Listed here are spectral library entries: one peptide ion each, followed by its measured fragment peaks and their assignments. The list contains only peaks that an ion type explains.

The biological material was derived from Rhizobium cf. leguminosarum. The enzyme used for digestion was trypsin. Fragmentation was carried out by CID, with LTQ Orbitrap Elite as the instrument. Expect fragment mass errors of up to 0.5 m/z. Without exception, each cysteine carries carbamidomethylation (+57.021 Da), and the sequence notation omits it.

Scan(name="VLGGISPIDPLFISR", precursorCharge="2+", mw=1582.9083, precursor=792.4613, productMz=[327.01,412.16,440.16,441.17,499.20,509.20,522.23,527.12,529.17,572.67,686.33,732.35,733.35,737.38,742.90,847.36,848.39,852.44,1057.55,1058.48,1062.46,1144.56,1145.56,1209.64,1257.64,1322.72,1371.74,1372.83], int=[7,12,17,4,5,8,9,10,12,10,19,29,9,9,5,18,5,13,100,42,5,100,48,4,4,6,4,4], label=["b4","a5","b5","b5 13C","a6","b6-H2O","y4","b6","y9^2+","y10^2+","y13^2+","y6","y6 13C","b8","y14^2+","y7","y7 13C","b9","y9","y9 13C","b11","y10","y10 13C","b12","y11","b13","y13","y13 13C"])
Posterior probability: 0.99

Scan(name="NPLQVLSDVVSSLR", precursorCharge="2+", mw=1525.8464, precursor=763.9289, productMz=[325.00,375.10,436.04,453.08,462.11,535.27,536.23,552.27,553.16,561.24,637.32,648.25,660.27,665.33,706.86,734.36,735.28,752.43,754.94,775.38,776.36,850.29,862.44,863.43,867.45,966.39,975.50,976.54,1048.45,1065.60,1066.61,1074.54,1075.62,1152.53,1185.49,1202.64,1203.57,1334.61], int=[17,12,17,29,44,19,6,31,7,31,9,27,17,31,33,6,15,11,16,33,7,7,80,27,9,18,100,30,10,32,7,84,26,16,7,43,32,8], label=["b3","y3","b4-NH3","b4","y4","b5-NH3","b5-NH3 13C","b5","b5 13C","y5","a6","b6-NH3","y6","b6","y13^2+","b7-H2O","b7-NH3","b7","parent-H2O^2+","y7","y7 13C","b8-NH3","y8","y8 13C","b8","b9","y9","y9 13C","b10-NH3","b10","b10 13C","y10","y10 13C","b11","y11-NH3","y11","y11 13C","b13-H2O"])
Posterior probability: 0.99

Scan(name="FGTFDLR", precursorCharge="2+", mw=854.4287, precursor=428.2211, productMz=[288.02,305.99,317.03,326.01,403.17,419.21,453.16,550.18,551.21,568.18,569.06,651.28,652.22,708.29,709.28], int=[12,2,8,2,4,100,1,9,2,6,1,8,2,3,1], label=["b3-H2O","b3","y5-H2O^2+","y5^2+","y3","parent-H2O^2+","b4","y4","y4 13C","b5","b5 13C","y5","y5 13C","y6","y6 13C"])
Posterior probability: 0.99